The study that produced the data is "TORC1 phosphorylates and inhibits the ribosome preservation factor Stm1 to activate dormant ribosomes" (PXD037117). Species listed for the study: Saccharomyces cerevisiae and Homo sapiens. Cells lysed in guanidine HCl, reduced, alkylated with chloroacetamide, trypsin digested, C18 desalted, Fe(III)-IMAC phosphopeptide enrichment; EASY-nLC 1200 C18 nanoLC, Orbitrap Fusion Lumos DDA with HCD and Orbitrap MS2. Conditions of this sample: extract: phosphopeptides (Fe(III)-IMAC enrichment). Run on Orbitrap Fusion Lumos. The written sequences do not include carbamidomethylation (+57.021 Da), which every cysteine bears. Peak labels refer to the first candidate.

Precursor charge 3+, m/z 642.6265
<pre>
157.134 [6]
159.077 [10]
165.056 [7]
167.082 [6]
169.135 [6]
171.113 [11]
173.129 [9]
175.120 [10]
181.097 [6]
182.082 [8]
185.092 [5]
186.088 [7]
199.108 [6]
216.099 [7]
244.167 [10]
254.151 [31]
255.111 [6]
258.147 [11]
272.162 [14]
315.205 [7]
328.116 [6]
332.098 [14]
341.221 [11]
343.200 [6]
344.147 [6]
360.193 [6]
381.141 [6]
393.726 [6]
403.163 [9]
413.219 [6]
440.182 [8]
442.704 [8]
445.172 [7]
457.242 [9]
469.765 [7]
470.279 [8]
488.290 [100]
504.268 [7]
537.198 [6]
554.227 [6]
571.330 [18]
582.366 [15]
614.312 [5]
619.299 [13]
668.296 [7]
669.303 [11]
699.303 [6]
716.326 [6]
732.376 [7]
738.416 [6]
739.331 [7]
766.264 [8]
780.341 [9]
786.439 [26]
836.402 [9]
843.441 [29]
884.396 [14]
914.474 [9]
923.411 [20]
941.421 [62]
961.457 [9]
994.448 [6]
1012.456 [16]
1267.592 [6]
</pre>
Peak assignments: y4 at 488.290; y5 at 669.303; y7 at 884.396; y7++ at 442.704; y8 at 941.421; y9 at 1012.456; y12 at 1267.592; b2 at 159.077; b3 at 272.162; b4 at 343.200; b5 at 457.242; b8 at 716.326; y4-H2O at 470.279; y5-H3PO4 at 571.330; y6-NH3 at 780.341; y8-H3PO4 at 843.441; y8-H2O at 923.411; y9-H3PO4 at 914.474; y9-H2O at 994.448; b3-H2O at 254.151; b8-NH3 at 699.303; a3 at 244.167; a4 at 315.205; int PT-CO at 171.113; int PT-H2O at 181.097; int AN at 186.088; int PT at 199.108; int SQ at 216.099
Interpretation: ASIANSDGPTAGSQT[Phospho]PPFK
Estimated probability: 99%
Chemical formula: C79H125N22O32P
Calculated mass: 1924.8568 Da
Mass error: +0.5 ppm
Cleavages seen: 11 of 18
Order not fixed by the main ion series: A1-S2, S6-D7, P9-T10, S13-Q14, P16-K19